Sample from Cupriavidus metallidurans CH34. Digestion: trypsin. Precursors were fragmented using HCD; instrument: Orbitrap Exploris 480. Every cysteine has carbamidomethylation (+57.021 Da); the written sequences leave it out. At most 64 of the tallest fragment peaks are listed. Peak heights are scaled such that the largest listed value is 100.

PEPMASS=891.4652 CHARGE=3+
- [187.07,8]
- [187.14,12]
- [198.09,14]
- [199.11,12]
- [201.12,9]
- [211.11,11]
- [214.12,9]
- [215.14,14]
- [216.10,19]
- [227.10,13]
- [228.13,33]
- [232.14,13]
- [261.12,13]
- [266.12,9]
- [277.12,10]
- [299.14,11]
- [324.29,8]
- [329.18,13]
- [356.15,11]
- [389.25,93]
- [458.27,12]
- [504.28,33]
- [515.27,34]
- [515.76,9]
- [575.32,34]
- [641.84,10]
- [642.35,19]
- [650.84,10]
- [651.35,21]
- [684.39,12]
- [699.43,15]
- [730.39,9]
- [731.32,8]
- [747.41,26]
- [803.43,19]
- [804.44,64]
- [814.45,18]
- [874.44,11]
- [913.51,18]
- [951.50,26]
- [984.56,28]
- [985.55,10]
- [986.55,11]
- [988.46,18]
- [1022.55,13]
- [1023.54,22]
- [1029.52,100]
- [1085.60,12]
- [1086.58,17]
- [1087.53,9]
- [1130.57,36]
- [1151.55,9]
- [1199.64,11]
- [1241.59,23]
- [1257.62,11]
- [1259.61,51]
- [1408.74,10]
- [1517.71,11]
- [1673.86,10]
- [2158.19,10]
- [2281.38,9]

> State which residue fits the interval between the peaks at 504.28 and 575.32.
Gap 71.04: alanine (A), residue mass 71.04.

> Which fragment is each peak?
1029.52: y9
389.25: y3
1259.61: y11
1130.57: y10
515.27: y9++
575.32: y5
504.28: y4
228.13: internal VGA
984.56: b10
1241.59: y11-H2O
216.10: internal TN
803.43: y7
913.51: b9
814.45: b8
699.43: b7
198.09: internal TN-H2O
215.14: internal TI
329.18: y6-NH3++
227.10: internal PE
458.27: b4
187.14: internal TI-CO
1085.60: b11
199.11: internal TP
356.15: internal PEE
1199.64: b12
650.84: b13++
641.84: b13-H2O++
187.07: internal AN[+0.9840]

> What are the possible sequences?
KVMVGAIDVATNTIETPEEVAN[+0.9840]TLR (very high, 99%)